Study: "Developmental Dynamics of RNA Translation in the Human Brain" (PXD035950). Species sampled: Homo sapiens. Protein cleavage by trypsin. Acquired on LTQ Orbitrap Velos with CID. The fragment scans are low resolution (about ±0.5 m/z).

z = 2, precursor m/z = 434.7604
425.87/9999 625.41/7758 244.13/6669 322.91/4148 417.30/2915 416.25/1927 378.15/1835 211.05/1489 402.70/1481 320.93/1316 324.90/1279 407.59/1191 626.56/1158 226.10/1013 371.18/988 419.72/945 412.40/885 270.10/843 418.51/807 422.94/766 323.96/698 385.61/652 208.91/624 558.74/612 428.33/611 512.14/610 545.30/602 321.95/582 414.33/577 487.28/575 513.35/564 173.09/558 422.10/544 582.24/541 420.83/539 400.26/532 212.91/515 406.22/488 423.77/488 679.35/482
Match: IPLVSDPK
Posterior probability: 95%
Not ruled out: n/a
Chemical formula: C40H69N9O12 | Intensity explained: 50% | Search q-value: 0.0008 | Source protein: Peroxiredoxin-1 (PRDX1, Q06830) | Specificity: one end was not made by the enzyme | Stretches of unproven order: V4-D6, P7-K8
Labelled peaks: b2 (211.05), y2-H2O (226.10), y2 (244.13), y7++ (378.15), p-H2O++ (425.87), y5 (545.30), b6 (625.41), b6 isotope (626.56)